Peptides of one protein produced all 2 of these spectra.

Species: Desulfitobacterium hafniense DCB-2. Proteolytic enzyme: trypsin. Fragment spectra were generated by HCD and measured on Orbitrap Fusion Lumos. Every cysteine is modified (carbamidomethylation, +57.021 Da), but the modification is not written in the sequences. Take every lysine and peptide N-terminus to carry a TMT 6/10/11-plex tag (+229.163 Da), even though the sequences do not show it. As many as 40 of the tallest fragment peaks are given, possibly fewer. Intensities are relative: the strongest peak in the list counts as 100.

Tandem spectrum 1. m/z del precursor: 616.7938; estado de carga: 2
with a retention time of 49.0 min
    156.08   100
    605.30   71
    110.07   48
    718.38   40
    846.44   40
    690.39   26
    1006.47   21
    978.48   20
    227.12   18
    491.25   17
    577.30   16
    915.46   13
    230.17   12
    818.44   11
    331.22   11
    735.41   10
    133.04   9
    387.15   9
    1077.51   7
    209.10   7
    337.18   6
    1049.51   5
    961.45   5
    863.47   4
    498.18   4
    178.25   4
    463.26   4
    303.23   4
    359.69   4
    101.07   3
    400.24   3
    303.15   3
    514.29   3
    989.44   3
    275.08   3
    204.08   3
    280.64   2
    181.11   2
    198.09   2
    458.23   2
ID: TCNLQCAH, confident
Assigned peaks:
- 101.07: imm Q
- 110.07: imm H
- 133.04: imm C(cam)
- 156.08: y1
- 209.10: y2-H2O
- 227.12: y2
- 230.17: whole tag
- 275.08: internal CN
- 303.23: a1
- 331.22: b1
- 387.15: y3
- 463.26: a2
- 491.25: b2
- 498.18: y4-NH3
- 577.30: a3
- 605.30: b3
- 690.39: a4
- 718.38: b4
- 818.44: a5
- 846.44: b5
- 978.48: a6
- 989.44: b6-NH3
- 1006.47: b6
- 1049.51: a7
- 1077.51: b7

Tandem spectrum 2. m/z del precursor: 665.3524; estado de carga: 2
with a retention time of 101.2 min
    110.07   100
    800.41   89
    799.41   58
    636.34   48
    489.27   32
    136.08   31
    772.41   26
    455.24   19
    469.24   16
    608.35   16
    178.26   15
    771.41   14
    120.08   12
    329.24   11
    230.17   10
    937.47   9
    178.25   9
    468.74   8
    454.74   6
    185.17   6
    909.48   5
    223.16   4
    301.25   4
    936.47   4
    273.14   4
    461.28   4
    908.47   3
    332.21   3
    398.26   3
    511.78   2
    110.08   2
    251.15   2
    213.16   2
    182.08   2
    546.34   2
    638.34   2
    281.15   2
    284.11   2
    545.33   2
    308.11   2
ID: VCFYHLVY, confident
Assigned peaks:
- 110.07: imm H
- 120.08: imm F
- 136.08: imm Y
- 182.08: y1
- 185.17: internal LV-CO
- 213.16: internal LV
- 223.16: internal HL-CO
- 230.17: whole tag
- 251.15: internal HL
- 281.15: y2
- 301.25: a1
- 308.11: internal CF
- 329.24: b1
- 461.28: a2
- 468.74: b5(2+)
- 489.27: b2
- 608.35: a3
- 636.34: b3
- 771.41: a4
- 799.41: b4
- 908.47: a5
- 936.47: b5

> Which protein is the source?
Mycofactocin maturase MftC (Dhaf_3352, B8G2M0).

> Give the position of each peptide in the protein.
TCNLQCAH (46-53), VCFYHLVY (206-213).

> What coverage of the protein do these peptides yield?
That is 16 of 391 residues, so 4%.